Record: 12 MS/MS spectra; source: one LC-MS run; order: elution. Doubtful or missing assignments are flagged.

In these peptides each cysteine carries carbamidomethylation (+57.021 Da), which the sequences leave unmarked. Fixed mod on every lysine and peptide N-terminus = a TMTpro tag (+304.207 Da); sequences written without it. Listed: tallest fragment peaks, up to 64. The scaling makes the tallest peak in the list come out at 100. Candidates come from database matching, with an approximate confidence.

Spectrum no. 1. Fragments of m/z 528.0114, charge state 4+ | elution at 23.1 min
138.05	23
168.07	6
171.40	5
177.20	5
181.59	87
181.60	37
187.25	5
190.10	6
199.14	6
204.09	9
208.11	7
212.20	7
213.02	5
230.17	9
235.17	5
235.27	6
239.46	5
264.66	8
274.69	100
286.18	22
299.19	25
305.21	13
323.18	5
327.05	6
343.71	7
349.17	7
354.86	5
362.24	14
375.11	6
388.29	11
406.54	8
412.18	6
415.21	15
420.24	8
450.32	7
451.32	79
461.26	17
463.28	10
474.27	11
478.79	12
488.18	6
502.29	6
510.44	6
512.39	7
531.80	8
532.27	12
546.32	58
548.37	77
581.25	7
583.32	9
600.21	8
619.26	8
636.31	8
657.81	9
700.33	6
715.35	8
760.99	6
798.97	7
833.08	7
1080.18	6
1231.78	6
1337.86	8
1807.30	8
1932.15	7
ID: GTT(+79.97)PPRS(+79.97)PESSPK
Match probability: 0.90
Theoretical neutral mass: 2108.0201 Da
Share of listed intensity explained: 40%
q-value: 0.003
Source protein: Junctophilin-1 (Jph1, Q9ET80)
Protein's organism: Mus musculus
Order not fixed by the main ion series: T3-S7, P8-S11
Peak identities: 274.69 is y2 2+; 305.21 is tag ion; 362.24 is b1; 451.32 is y1; 463.28 is b2; 532.27 is b7-H3PO4 2+; 546.32 is b3-H3PO4; 548.37 is y2; 581.25 is b7 2+

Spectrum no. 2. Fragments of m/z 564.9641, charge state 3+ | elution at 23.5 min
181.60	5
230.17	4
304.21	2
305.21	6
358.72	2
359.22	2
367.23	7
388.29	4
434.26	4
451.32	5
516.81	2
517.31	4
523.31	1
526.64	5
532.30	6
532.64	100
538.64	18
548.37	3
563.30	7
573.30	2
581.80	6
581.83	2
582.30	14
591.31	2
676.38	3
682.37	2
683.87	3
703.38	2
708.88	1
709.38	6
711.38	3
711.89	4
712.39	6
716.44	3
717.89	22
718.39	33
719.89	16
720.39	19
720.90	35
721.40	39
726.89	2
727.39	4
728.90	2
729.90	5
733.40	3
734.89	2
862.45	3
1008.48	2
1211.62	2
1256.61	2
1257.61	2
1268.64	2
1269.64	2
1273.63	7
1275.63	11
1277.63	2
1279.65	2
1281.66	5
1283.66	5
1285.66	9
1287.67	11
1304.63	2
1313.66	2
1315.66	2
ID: EELGEGS(+79.97)RK
Match probability: 0.90
Theoretical neutral mass: 1691.8741 Da
Share of listed intensity explained: 9%
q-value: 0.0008
Source protein: Trimeric intracellular cation channel type A (Tmem38a, Q3TMP8)
Protein's organism: Mus musculus
Order not fixed by the main ion series: G6-S7
Peak identities: 304.21 is y2 2+; 305.21 is tag ion; 367.23 is y4-H3PO4 2+; 434.26 is b1; 451.32 is y1; 516.81 is y7-H3PO4 2+; 532.30 is precursor-H3PO4 3+; 563.30 is b2; 676.38 is b3; 733.40 is b4; 862.45 is b5

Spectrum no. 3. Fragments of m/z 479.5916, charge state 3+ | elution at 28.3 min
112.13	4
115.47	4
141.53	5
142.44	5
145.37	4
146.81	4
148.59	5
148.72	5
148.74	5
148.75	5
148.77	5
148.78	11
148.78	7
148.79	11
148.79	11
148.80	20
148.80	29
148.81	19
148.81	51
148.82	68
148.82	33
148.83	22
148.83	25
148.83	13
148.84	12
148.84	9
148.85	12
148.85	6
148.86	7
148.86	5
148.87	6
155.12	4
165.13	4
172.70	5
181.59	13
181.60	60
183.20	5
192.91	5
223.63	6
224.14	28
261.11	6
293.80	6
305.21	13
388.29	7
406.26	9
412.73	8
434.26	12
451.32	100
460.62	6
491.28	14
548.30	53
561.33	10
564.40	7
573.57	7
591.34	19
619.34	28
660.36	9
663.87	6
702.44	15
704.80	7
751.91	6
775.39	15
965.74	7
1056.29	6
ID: EGGASS(+79.97)LK
Match probability: 0.55
Alternative assignments: EGGAS(+79.97)SLK (prob. 0.45)
These differ only in where the modification sits.
Source protein: Interferon regulatory factor 3 (Irf3, P70671)
Protein's organism: Mus musculus
Peak identities, assuming the first: 305.21 is tag ion; 406.26 is a1; 434.26 is b1; 451.32 is y1; 491.28 is b2; 548.30 is b3; 564.40 is y2; 591.34 is a4; 619.34 is b4; 775.39 is b6-H3PO4

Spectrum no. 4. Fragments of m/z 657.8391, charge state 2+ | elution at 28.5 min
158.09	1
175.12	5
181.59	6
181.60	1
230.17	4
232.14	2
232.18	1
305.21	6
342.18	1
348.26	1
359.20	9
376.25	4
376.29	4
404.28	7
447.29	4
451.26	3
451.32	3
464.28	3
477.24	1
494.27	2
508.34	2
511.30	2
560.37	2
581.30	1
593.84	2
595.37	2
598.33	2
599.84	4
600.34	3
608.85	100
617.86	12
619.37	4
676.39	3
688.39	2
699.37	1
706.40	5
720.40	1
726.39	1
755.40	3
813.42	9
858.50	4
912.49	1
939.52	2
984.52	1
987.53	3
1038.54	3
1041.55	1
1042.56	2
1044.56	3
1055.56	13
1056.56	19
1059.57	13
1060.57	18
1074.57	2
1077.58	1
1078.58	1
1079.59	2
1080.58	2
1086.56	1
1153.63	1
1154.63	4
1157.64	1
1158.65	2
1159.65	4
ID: VSGAGLS(+79.97)PSR
Match probability: 0.99
Theoretical neutral mass: 1313.6665 Da
Share of listed intensity explained: 46%
Source protein: 182 kDa tankyrase-1-binding protein (Tnks1bp1, P58871)
Protein's organism: Mus musculus
Order not fixed by the main ion series: S2-A4, L6-S7, P8-S9
Peak identities: 158.09 is y1-NH3; 175.12 is y1; 305.21 is tag ion; 342.18 is y3-NH3; 359.20 is y3; 376.29 is a1; 404.28 is b1; 598.33 is y6-H3PO4; 608.85 is precursor-H3PO4 2+; 619.37 is b4; 676.39 is b5; 726.39 is y8-H3PO4; 813.42 is y9-H3PO4; 858.50 is b7-H3PO4

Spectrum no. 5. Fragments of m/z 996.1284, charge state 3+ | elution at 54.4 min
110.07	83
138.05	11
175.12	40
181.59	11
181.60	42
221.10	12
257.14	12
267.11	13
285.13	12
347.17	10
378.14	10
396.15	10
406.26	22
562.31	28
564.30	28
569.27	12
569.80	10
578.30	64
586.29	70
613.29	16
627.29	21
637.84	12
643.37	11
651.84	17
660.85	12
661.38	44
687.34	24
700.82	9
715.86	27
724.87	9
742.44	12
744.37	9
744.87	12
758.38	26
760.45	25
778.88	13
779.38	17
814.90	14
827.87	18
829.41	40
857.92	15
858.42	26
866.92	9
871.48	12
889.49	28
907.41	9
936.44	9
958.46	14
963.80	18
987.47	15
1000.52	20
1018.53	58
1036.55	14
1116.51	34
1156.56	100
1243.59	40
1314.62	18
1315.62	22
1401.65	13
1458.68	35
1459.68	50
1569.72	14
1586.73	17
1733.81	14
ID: TSS(+79.97)VVEEHFQGSASPTEAATPAAGDR
Match probability: 0.65
Alternative assignments: TS(+79.97)SVVEEHFQGSASPTEAATPAAGDR (prob. 0.30)
These differ only in where the modification sits.
Source protein: Zinc finger ZZ-type and EF-hand domain-containing protein 1 (Zzef1, Q5SSH7)
Protein's organism: Mus musculus
Peak identities, assuming the first: 110.07 is H immonium; 175.12 is y1; 267.11 is int(EH); 285.13 is y6-NH3 2+; 347.17 is y3; 378.14 is int(EEH-H2O); 396.15 is int(EEH); 406.26 is b1; 562.31 is b3-H3PO4; 569.27 is y6-NH3; 578.30 is b8-H3PO4 2+; 586.29 is y6; 613.29 is y13-H2O 2+; 627.29 is b8 2+; 651.84 is b9-H3PO4 2+; 661.38 is b4-H3PO4; 687.34 is y7; 700.82 is b9 2+; 715.86 is b10-H3PO4 2+; 744.37 is b11-H3PO4 2+; 744.87 is b11-H3PO4 2+ 13C; 758.38 is y8; 760.45 is b5-H3PO4; 827.87 is b12-H2O 2+; 829.41 is y9; 858.42 is b5; 866.92 is b14-H3PO4 2+; 889.49 is b6-H3PO4; 907.41 is b14-NH3 2+; 958.46 is y10; 987.47 is b6; 1018.53 is b7-H3PO4; 1116.51 is b7; 1156.56 is y12; 1243.59 is y13; 1314.62 is y14; 1315.62 is y14 13C; 1401.65 is y15; 1458.68 is y16; 1459.68 is y16 13C; 1569.72 is y17-NH3; 1586.73 is y17; 1733.81 is y18

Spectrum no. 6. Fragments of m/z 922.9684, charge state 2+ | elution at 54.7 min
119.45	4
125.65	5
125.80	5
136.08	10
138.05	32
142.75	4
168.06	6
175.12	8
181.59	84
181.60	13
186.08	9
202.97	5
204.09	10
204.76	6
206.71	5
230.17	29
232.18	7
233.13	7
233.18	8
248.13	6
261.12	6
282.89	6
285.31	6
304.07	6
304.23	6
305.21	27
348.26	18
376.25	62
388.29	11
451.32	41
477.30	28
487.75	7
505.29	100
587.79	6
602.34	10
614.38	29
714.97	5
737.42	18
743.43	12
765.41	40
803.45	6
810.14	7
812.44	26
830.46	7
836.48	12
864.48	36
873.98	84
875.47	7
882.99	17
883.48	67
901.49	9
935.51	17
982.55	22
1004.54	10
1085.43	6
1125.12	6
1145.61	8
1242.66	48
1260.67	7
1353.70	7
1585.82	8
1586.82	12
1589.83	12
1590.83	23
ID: AEPYVAS(+79.97)EYK
Match probability: 0.99
Theoretical neutral mass: 1843.9254 Da
Share of listed intensity explained: 63%
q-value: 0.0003
Source protein: Dedicator of cytokinesis protein 9 (Dock9, Q8BIK4)
Protein's organism: Mus musculus
Order not fixed by the main ion series: none
Peak identities: 136.08 is Y immonium; 233.13 is int(PY-CO); 261.12 is int(PY); 305.21 is tag ion; 348.26 is a1; 376.25 is b1; 451.32 is y1; 477.30 is a2; 505.29 is b2; 602.34 is b3; 614.38 is y2; 737.42 is a4; 743.43 is y3; 765.41 is b4; 812.44 is y4-H3PO4; 836.48 is a5; 864.48 is b5; 873.98 is precursor-H3PO4 2+; 883.48 is y5-H3PO4; 935.51 is b6; 982.55 is y6-H3PO4; 1004.54 is b7-H3PO4; 1145.61 is y7-H3PO4; 1242.66 is y8-H3PO4

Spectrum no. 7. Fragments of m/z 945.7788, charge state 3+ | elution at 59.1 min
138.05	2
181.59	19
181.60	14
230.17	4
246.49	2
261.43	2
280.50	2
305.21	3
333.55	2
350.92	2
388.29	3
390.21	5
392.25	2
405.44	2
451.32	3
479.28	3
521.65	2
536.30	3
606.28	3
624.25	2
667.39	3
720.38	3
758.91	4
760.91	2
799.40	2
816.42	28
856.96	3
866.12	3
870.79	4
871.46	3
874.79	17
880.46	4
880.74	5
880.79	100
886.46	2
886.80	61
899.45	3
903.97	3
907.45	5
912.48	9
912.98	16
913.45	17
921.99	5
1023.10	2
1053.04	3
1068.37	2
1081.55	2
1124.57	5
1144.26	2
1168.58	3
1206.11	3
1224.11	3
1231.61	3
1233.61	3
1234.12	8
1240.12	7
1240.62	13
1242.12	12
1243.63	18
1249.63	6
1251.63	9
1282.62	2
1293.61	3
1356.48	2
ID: SSGPSLAGTVES(+79.97)RPQT(+79.97)PLSEASGR
Match probability: 0.45
Alternative assignments: SSGPSLAGT(+79.97)VESRPQT(+79.97)PLSEASGR (prob. 0.30); SSGPS(+79.97)LAGTVESRPQT(+79.97)PLSEASGR (prob. 0.10)
These differ only in where the modification sits.
Source protein: Striated muscle-specific serine/threonine-protein kinase (Speg, Q62407)
Protein's organism: Mus musculus
Peak identities, assuming the first: 305.21 is tag ion; 390.21 is y4; 392.25 is b1; 479.28 is b2; 536.30 is b3; 606.28 is y6; 720.38 is b5; 799.40 is y8-NH3; 816.42 is y8; 899.45 is y9-H3PO4; 1124.57 is y11-H3PO4

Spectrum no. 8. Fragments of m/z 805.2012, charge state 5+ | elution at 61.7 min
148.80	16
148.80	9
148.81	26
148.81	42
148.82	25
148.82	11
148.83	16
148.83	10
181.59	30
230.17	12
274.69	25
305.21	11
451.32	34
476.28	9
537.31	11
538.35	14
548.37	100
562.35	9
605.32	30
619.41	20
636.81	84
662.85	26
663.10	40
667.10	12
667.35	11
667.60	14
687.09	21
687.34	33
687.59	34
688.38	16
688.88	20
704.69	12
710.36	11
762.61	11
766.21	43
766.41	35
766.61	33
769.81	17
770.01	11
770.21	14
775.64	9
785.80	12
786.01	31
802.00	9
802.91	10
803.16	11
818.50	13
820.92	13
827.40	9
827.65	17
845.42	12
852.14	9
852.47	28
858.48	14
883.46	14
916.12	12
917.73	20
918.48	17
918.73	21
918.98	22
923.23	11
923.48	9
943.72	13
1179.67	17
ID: GNEPSSGRNS(+79.97)PLPYRPDSRPLT(+79.97)PTYAQAPK
Match probability: 0.25
Alternative assignments: GNEPSSGRNS(+79.97)PLPYRPDS(+79.97)RPLTPTYAQAPK (prob. 0.20); GNEPS(+79.97)SGRNSPLPYRPDSRPLT(+79.97)PTYAQAPK (prob. 0.10); GNEPSSGRNS(+79.97)PLPY(+79.97)RPDSRPLTPTYAQAPK (prob. 0.05)
These differ only in where the modification sits.
Peak identities, assuming the first: 274.69 is y2 2+; 305.21 is tag ion; 451.32 is y1; 476.28 is b2; 548.37 is y2; 605.32 is b3; 619.41 is y3; 636.81 is b10-H3PO4 2+; 818.50 is y5; 1179.67 is y8

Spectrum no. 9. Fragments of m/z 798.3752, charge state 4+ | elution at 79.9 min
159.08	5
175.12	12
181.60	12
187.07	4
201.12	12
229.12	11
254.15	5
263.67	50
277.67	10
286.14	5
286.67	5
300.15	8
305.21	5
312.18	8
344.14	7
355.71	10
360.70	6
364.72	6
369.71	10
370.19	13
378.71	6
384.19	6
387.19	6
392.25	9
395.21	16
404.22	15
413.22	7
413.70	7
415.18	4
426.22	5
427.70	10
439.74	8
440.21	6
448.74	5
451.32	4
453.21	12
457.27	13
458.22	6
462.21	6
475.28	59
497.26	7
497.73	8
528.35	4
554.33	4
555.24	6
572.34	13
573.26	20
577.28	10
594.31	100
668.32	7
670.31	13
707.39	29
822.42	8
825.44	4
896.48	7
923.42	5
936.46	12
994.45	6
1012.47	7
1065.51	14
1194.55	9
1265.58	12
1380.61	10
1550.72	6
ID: ST(+79.97)PPSSAIDIDATGLDAEENDIPANHR
Match probability: 0.95
Theoretical neutral mass: 3189.4788 Da
Share of listed intensity explained: 61%
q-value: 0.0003
Source protein: Voltage-dependent L-type calcium channel subunit beta-2 (Cacnb2, Q8CC27)
Protein's organism: Mus musculus
Order not fixed by the main ion series: P4-A7, I8-T13, G14-L15
Peak identities: 159.08 is int(SA); 175.12 is y1; 187.07 is int(DA); 201.12 is int(ID-CO); 229.12 is int(ID); 286.14 is int(GLD); 300.15 is int(AID); 305.21 is tag ion; 312.18 is y2; 344.14 is int(DID); 387.19 is int(SAID); 392.25 is b1; 415.18 is int(DIDA); 426.22 is y3; 440.21 is int(NDIP); 475.28 is b2-H3PO4; 497.26 is y4; 572.34 is b3-H3PO4; 573.26 is b2; 577.28 is y5-NH3; 594.31 is y5; 670.31 is b3; 707.39 is y6; 822.42 is y7; 923.42 is b6-H2O; 936.46 is y8; 994.45 is b7-H2O; 1012.47 is b7; 1065.51 is y9; 1194.55 is y10; 1265.58 is y11; 1380.61 is y12; 1550.72 is y14

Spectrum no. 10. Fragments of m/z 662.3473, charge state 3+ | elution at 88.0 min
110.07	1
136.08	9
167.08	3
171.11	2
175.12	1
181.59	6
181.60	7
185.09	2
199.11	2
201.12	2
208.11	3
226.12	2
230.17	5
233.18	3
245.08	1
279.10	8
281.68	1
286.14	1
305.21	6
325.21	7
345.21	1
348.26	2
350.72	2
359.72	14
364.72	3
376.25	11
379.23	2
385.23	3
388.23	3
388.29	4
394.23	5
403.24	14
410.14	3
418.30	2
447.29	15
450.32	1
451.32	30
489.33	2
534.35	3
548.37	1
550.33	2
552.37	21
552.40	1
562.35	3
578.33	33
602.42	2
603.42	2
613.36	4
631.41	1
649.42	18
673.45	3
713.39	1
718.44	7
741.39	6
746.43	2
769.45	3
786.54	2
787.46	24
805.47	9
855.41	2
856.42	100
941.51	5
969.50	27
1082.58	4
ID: AAMYDIISS(+79.97)PTK
Match probability: 0.98
Theoretical neutral mass: 1984.0238 Da
Share of listed intensity explained: 76%
Source protein: Nipped-B-like protein (Nipbl, Q6KCD5)
Protein's organism: Mus musculus
Order not fixed by the main ion series: S8-S9
Peak identities: 136.08 is Y immonium; 171.11 is int(PT-CO); 199.11 is int(PT); 201.12 is int(IS); 279.10 is int(YD); 305.21 is tag ion; 325.21 is y3 2+; 348.26 is a1; 359.72 is y4-H3PO4 2+; 376.25 is b1; 403.24 is y5-H3PO4 2+; 410.14 is int(MYD); 447.29 is b2; 451.32 is y1; 534.35 is y2-H2O; 550.33 is a3; 552.37 is y2; 578.33 is b3; 631.41 is y3-H2O; 649.42 is y3; 713.39 is a4; 718.44 is y4-H3PO4; 741.39 is b4; 805.47 is y5-H3PO4; 856.42 is b5; 941.51 is a6; 969.50 is b6; 1082.58 is b7

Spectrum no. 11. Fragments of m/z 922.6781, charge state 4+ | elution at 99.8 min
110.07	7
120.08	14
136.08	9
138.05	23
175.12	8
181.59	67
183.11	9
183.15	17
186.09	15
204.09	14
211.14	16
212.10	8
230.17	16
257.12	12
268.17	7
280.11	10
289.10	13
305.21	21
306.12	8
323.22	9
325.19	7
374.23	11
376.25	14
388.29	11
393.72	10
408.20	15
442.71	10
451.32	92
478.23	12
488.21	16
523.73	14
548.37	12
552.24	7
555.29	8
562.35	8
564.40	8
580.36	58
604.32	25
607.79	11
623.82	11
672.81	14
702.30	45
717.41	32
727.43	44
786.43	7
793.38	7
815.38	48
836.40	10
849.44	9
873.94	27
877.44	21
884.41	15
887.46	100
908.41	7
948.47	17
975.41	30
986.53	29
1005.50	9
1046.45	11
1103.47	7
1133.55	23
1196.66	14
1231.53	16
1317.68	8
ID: S(+79.97)TELCAGQLAGGVDSCQGDSGGPLVCFEK
Match probability: 0.65
Alternative assignments: ST(+79.97)ELCAGQLAGGVDSCQGDSGGPLVCFEK (prob. 0.35)
These differ only in where the modification sits.
Source protein: Plasminogen (Plg, P20918)
Protein's organism: Mus musculus
Peak identities, assuming the first: 120.08 is F immonium; 183.15 is int(PL-CO); 186.09 is int(GQ); 211.14 is int(PL); 212.10 is int(GGP); 257.12 is int(AGQ); 268.17 is int(GPL); 289.10 is int(CQ); 305.21 is tag ion; 325.19 is int(GGPL); 451.32 is y1; 562.35 is y2-H2O; 580.36 is y2; 604.32 is b3-H3PO4; 702.30 is b3; 717.41 is b4-H3PO4; 727.43 is y3; 815.38 is b4; 877.44 is b5-H3PO4; 887.46 is y4; 948.47 is b6-H3PO4; 975.41 is b5; 986.53 is y5; 1005.50 is b7-H3PO4; 1046.45 is b6; 1103.47 is b7; 1133.55 is b8-H3PO4; 1196.66 is y7; 1231.53 is b8; 1317.68 is b10-H3PO4

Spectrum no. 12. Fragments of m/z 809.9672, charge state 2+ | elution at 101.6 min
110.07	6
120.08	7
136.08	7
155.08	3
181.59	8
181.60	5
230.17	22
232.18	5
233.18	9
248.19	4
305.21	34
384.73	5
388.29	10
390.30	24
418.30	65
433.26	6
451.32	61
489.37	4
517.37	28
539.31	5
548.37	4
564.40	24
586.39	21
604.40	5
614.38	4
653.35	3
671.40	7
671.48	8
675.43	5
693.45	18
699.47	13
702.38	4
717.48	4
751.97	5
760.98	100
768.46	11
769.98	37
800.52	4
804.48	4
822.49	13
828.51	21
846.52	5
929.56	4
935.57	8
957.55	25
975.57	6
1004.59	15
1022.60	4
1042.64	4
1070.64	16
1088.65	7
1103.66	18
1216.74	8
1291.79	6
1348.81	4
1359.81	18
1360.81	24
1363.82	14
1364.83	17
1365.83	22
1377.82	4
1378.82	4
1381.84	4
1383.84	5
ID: LVS(+79.97)LEELK
Match probability: 0.99
Theoretical neutral mass: 1617.9240 Da
Share of listed intensity explained: 59%
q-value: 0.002
Source protein: Desmoplakin (Dsp, E9Q557)
Protein's organism: Mus musculus
Order not fixed by the main ion series: none
Peak identities: 305.21 is tag ion; 390.30 is a1; 418.30 is b1; 451.32 is y1; 489.37 is a2; 517.37 is b2; 564.40 is y2; 586.39 is b3-H3PO4; 675.43 is y3-H2O; 693.45 is y3; 699.47 is b4-H3PO4; 760.98 is precursor-H3PO4 2+; 804.48 is y4-H2O; 822.49 is y4; 828.51 is b5-H3PO4; 935.57 is y5; 957.55 is b6-H3PO4; 1004.59 is y6-H3PO4; 1070.64 is b7-H3PO4; 1103.66 is y7-H3PO4

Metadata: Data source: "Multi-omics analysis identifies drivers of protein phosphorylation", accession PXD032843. The sample under study is from Mus musculus. Recorded for this sample: strain: Collaborative Cross strains (mixed in multiplex); material: heart; treatment: fasted 6 hours; extract: Fe-NTA phosphopeptide enrichment; multiplexed samples: male and female mice of 58 Collaborative Cross strains plus pooled reference. The peptides result from digestion with trypsin. Fragmentation method: HCD.